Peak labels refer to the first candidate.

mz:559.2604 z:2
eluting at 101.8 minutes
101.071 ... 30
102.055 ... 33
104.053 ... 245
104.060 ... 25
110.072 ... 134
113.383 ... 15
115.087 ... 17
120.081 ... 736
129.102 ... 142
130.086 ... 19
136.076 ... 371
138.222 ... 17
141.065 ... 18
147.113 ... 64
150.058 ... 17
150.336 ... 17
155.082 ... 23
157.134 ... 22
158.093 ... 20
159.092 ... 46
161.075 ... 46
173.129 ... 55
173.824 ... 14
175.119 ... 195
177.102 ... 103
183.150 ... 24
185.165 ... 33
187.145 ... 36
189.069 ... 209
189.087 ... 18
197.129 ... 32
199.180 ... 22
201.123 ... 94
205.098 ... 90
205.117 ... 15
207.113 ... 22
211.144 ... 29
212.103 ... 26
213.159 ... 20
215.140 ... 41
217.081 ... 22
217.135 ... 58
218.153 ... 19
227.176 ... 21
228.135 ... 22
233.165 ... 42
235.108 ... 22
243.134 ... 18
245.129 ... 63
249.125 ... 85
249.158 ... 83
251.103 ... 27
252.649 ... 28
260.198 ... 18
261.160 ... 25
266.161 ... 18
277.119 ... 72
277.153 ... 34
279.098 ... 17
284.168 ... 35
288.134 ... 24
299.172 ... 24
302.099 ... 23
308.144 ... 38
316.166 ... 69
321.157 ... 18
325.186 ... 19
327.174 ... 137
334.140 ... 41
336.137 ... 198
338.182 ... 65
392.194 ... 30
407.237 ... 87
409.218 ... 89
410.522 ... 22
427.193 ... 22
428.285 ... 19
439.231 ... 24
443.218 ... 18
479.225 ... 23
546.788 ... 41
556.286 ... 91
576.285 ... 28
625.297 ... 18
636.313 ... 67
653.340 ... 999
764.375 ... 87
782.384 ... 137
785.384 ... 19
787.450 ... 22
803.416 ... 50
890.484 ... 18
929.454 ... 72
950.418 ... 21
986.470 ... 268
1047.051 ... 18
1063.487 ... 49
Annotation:
  102.055 Imm-E
  104.053 Imm-M
  120.081 Imm-F
  136.076 Imm-Y
  158.093 y1-NH3
  161.075 a2
  175.119 y1
  177.102 internal-GF-CO
  189.069 b2
  205.098 internal-GF
  207.113 internal-AY-CO
  217.135 internal-PF-CO
  235.108 internal-AY
  245.129 internal-PF
  249.125 internal-FE-CO
  277.119 internal-FE
  308.144 a3
  316.166 internal-PFA
  321.157 y2-NH3
  327.174 y5^2
  334.140 internal-GFE
  336.137 b3
  338.182 y2
  392.194 y3-NH3
  409.218 y3
  479.225 internal-PFAY
  556.286 y4
  636.313 y5-NH3
  653.340 y5
  764.375 y6-H2O
  782.384 y6
  929.454 y7
  986.470 y8
Peptide matches:
* MGFEPFAYR: confident
Modifications: none
Molecular formula: C53H72N12O13S
Precursor error: -0.0 ppm
Matched intensity: 70%
Bonds covered: 8 of 8

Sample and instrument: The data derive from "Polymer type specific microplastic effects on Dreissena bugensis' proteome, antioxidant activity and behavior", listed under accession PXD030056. The sample material stems from Dreissena rostriformis bugensis. Experimental condition: material: digestive gland. Protease: trypsin. Measurements were performed with Q Exactive HF-X as the instrument.